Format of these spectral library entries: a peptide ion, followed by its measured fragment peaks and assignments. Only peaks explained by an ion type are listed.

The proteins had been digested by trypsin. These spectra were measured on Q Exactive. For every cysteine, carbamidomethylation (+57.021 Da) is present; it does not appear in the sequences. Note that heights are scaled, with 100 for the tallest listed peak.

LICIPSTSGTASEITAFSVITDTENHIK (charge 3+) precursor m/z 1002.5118
227.175/20[b2] 246.128/28[internal-IC-CO] 274.122/14[internal-IC]
387.207/100[b3] 405.210/10[internal-AFSV] 511.299/8[y4]
741.392/14[y6] 856.416/14[y7] 957.463/34[y8]
1070.547/48[y9] 1169.622/21[y10] 1256.653/27[y11]
1403.715/11[y12] 1474.746/16[y13] 1575.803/61[y14]
1688.878/17[y15] 1904.947/12[y17]
P(correct): 99%

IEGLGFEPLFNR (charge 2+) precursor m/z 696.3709
102.056/7[Imm-E] 120.081/92[Imm-F] 175.119/36[y1]
177.103/12[internal-GF-CO] 183.150/8[internal-PL-CO] 205.096/7[internal-GF]
211.144/8[internal-PL] 215.139/34[a2] 243.134/42[b2]
300.156/50[b3] 629.340/9[y5-NH3] 646.369/100[y5]
775.414/17[y6] 922.481/11[y7] 979.500/95[y8]
1149.597/66[y10]
P(correct): 99%

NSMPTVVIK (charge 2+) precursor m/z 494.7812
72.082/100[Imm-V] 74.061/4[Imm-T] 84.081/7[Imm-K-NH3]
86.097/27[Imm-L/I] 87.056/6[a1] 104.053/13[Imm-M]
129.103/21[y1-H2O] 147.113/8[y1] 174.088/9[a2]
184.072/2[b2-H2O] 202.083/10[b2] 260.197/5[y2]
280.167/5[internal-PTV-H2O] 298.176/11[internal-PTV] 315.112/4[b3-H2O]
333.124/3[b3] 359.266/4[y3] 397.245/15[internal-PTVV]
510.329/4[internal-PTVVI] 656.434/35[y6] 787.471/2[y7]
P(correct): 99%

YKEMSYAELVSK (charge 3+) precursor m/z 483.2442
102.055/12[Imm-E] 104.053/7[Imm-M] 129.102/44[y1-H2O]
130.086/14[y1-NH3] 136.076/100[Imm-Y] 147.113/24[y1]
173.093/3[internal-AE-CO] 185.165/4[internal-LV-CO] 187.108/3[internal-VS]
201.087/18[internal-AE] 213.160/4[internal-LV] 216.136/8[y2-H2O]
234.146/46[y2] 243.134/13[internal-EL] 292.166/5[b2]
314.171/7[internal-AEL] 333.214/20[y3] 421.206/4[b3]
429.270/14[y4-NH3] 446.297/4[y4] 575.343/9[y5]
646.371/10[y6]
P(correct): 99%

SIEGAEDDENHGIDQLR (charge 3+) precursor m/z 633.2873
101.070/3[Imm-Q] 102.055/9[Imm-E] 110.071/11[Imm-H]
129.066/3[internal-GA] 158.092/1[y1-NH3] 169.060/3[internal-EG-H2O]
173.128/100[a2] 175.119/11[y1] 187.071/3[internal-EG]
201.087/4[internal-AE] 201.123/15[b2] 240.098/1[internal-EGA-H2O]
244.092/2[internal-EN] 245.076/2[internal-ED] 258.107/3[internal-EGA]
288.202/4[y2] 330.167/1[b3] 360.101/1[internal-EDD]
416.260/18[y3] 531.287/7[y4] 532.269/2[y9-H2O^2]
532.763/4[y9-NH3^2] 644.368/3[y5] 647.785/1[y11-NH3^2]
701.392/32[y6] 711.813/3[y12-H2O^2] 776.335/3[y14-NH3^2]
784.851/5[y14^2] 838.455/19[y7] 849.371/2[y15^2]
1081.527/3[y9] 1196.564/6[y10] 1311.589/10[y11]
1440.629/5[y12]
P(correct): 99%